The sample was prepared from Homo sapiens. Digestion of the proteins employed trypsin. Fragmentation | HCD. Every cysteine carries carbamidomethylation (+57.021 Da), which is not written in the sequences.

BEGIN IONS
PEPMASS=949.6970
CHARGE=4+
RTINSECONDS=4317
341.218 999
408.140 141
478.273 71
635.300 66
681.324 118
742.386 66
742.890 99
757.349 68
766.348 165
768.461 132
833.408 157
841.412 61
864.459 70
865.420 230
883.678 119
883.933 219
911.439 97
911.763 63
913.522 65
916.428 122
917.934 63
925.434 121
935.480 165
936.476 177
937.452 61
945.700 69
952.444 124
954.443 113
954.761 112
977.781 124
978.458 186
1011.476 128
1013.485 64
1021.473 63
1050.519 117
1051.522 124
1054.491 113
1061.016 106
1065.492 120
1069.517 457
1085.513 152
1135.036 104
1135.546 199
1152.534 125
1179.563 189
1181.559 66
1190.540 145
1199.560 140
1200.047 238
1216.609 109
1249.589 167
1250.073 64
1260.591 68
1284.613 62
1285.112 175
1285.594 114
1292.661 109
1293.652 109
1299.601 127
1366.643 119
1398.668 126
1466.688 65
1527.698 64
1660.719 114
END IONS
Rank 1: VKDEYMVAEYAVEMPHSSVGGSHLEDASGEIHPPK, firm, 99%
Mass error: +0.9 ppm
Share of listed intensity explained: 59%
Organism: Homo sapiens
Interpreted peaks: 341.218 [y3] | 1069.517 [y21^2] | 865.420 [b7] | 1135.546 [y22^2 isotope] | 1179.563 [y11] | 936.476 [y9 isotope] | 1285.112 [y25^2 isotope] | 766.348 [b6] | 935.480 [y9] | 1190.540 [y23-18^2] | 408.140 [int. DEY] | 1199.560 [y23^2] | 1299.601 [b11] | 1398.668 [b12] | 1152.534 [b32^3] | 977.781 [y28^3] | 952.444 [y19^2] | 1051.522 [y10 isotope] | 1065.492 [b9] | 1050.519 [y10] | 1054.491 [y30^3] | 954.443 [b26^3] | 1292.661 [y12] | 1061.016 [y21-17^2] | 1135.036 [y22^2] | 478.273 [y4] | 864.459 [y8] | 635.300 [b5] | 1466.688 [b27^2] | 1527.698 [b13] | 1284.613 [y25^2]